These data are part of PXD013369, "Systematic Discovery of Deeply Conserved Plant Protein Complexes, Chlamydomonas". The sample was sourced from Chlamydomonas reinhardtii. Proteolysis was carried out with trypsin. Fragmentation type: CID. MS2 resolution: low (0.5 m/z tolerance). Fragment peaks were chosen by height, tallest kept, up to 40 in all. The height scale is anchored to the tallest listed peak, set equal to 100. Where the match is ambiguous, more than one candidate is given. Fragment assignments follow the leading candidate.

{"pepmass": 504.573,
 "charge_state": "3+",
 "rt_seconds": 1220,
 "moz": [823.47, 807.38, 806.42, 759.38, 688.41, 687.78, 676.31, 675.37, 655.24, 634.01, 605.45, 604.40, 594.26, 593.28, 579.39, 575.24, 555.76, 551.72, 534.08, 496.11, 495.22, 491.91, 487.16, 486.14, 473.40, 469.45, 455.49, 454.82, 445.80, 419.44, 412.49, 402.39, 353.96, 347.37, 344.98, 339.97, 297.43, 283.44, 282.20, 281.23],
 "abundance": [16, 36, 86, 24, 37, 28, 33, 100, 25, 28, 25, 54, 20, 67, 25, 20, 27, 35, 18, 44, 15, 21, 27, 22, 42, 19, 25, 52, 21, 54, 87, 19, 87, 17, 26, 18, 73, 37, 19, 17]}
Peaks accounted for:
ion	m/z
y6	675.37
b6^2	353.96
y7	806.42
b5^2	297.43
b5	593.28
y5	604.40
b7^2	419.44
b8^2	454.82
y4	473.40
y7 13C	807.38
y6 13C	676.31
y12^2	687.78
b10^2	555.76
b8-H2O^2	445.80
b5 13C	594.26
b5-H2O	575.24
y3	402.39
Candidates, best first:
  HSC(+57.02)AHIMAMAVQR: 0.99
Molecular formula: C61H102N22O17S3
Calculated mass: 1510.6955 Da
Bonds covered: 7 of 12
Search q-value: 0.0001
Protein: threonine--tRNA ligase (CHLRE_10g421600v5, A0A2K3D985)
Position in protein: 17-29
Neutral mass: 1510.697 Da
Stretches of unproven order: S2-H5, V11-R13